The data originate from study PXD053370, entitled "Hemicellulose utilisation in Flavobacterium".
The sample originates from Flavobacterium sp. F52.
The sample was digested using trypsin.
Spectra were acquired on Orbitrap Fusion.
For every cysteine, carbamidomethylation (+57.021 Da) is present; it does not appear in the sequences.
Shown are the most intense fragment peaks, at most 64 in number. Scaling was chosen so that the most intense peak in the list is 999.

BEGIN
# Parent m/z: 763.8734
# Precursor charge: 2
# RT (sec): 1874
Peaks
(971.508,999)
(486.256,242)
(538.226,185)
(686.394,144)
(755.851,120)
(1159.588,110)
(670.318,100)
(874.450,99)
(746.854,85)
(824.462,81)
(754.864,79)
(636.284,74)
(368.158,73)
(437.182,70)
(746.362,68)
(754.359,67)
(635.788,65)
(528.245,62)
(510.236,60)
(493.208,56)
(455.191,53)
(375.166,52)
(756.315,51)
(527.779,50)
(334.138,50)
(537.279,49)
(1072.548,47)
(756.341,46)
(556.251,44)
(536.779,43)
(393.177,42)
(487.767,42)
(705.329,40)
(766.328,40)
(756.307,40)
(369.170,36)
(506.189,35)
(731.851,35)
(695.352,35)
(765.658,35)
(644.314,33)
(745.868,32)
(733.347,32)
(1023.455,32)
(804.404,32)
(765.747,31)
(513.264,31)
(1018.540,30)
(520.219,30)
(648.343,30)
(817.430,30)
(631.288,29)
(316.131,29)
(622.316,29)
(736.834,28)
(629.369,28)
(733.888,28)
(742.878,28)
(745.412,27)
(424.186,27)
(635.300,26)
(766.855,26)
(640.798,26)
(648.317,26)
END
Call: GFYSTPGMGLNQVR
Estimated probability: 0.99
Modified residues: none; Formula: C67H103N19O20S; Mass error: -1.6 ppm; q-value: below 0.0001; Stretches of unproven order: G1-Y3, L10-R14
Ion assignments: 368.16 [b3] | 437.18 [b4-H2O] | 455.19 [b4] | 486.26 [y9^2] | 527.78 [y10-H2O^2] | 536.78 [y10^2] | 537.28 [y10^2 13C] | 538.23 [b5-H2O] | 629.37 [y5] | 686.39 [y6] | 754.86 [precursor-H2O^2] | 817.43 [y7] | 874.45 [y8] | 971.51 [y9] | 1072.55 [y10] | 1159.59 [y11]